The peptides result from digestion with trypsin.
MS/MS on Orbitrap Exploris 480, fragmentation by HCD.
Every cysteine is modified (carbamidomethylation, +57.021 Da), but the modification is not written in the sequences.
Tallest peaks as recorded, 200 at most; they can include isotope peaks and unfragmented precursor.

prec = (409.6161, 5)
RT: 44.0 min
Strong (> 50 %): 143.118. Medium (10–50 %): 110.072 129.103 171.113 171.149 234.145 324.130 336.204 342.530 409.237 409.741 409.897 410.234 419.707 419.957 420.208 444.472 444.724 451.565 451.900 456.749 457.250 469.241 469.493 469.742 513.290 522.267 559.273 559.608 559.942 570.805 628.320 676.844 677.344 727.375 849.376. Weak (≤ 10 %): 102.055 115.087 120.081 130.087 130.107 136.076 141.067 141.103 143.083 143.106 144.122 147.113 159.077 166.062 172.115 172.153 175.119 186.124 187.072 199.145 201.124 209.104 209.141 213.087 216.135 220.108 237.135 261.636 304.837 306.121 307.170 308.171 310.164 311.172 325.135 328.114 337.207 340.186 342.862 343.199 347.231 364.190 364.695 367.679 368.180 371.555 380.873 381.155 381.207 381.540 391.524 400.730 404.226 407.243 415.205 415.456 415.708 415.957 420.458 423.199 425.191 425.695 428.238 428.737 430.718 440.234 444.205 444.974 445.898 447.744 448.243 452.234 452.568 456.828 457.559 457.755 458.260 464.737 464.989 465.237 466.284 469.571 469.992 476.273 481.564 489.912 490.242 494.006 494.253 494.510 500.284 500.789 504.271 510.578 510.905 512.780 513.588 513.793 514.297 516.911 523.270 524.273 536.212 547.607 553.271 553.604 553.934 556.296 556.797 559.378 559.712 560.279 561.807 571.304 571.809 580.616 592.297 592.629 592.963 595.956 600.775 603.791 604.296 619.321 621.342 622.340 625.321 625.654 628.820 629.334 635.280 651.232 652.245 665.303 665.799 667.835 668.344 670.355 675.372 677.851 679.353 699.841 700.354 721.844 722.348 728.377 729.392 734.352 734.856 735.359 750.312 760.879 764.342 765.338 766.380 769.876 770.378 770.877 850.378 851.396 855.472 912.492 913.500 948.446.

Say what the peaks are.
ion	m/z
y1	147.113
y2	234.145
y3	347.231
y4	476.273
y5++	307.170
y6	670.355
y7	727.375
y7++	364.190
y8	855.472
y8++	428.238
y9	912.492
y9++	456.749
y9+++	304.837
y10++	513.290
y10+++	342.530
y11++	570.805
y11+++	380.873
y12++	628.320
y13++	676.844
y13+++	451.565
y14++	734.352
y14+++	489.912
y15++	769.876
y15+++	513.588
y16+++	559.273
y17+++	592.297
y18+++	625.321
b2	171.113
y1-H2O	129.103
y1-NH3	130.087
y2-H2O	216.135
y4-H2O	458.260
y9-H2O++	447.744
y13-H2O++	667.835
y15-H2O++	760.879
a2	143.118
AD-CO internal	159.077
VV-CO internal	171.149
GK internal	186.124
AD internal	187.072
VV internal	199.145
LS internal	201.124
HA internal	209.104
VH-CO internal	209.141
DP internal	213.087
VH internal	237.135
VHA internal	308.171
HAD internal	324.130
DPD internal	328.114
VVH internal	336.204
GGHE internal	381.155
VVHA internal	407.243
VHAD internal	423.199
Imm-E	102.055
Imm-H	110.072
y1-H2O isotope	130.107
a2 isotope	144.122
b2 isotope	172.115
VV-CO internal isotope	172.153
HAD internal isotope	325.135
VVH internal isotope	337.207
y10+++ isotope	342.862
y10+++ 2nd isotope	343.199
y7++ isotope	364.695
y11+++ isotope	381.207
y11+++ 2nd isotope	381.540
y8++ isotope	428.737
y9-H2O++ isotope	448.243
y13+++ isotope	451.900
y13+++ 2nd isotope	452.234
y13+++ 3rd isotope	452.568
y9++ isotope	457.250
y9++ 2nd isotope	457.755
y14+++ isotope	490.242
y10++ isotope	513.793
y10++ 2nd isotope	514.297
y16+++ isotope	559.608
y16+++ 2nd isotope	559.942
y16+++ 3rd isotope	560.279
y11++ isotope	571.304
y11++ 2nd isotope	571.809
y17+++ isotope	592.629
y17+++ 2nd isotope	592.963
y18+++ isotope	625.654
y12++ isotope	628.820
y13++ isotope	677.344
y13++ 2nd isotope	677.851
y7 isotope	728.377
y14++ isotope	734.856
y14++ 2nd isotope	735.359
y15++ isotope	770.378
y15++ 2nd isotope	770.877
y9 isotope	913.500

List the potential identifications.
AVVVHADPDDLGKGGHELSK - 0.99

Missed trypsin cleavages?
The enzyme failed to cut after K13, giving a count of 1.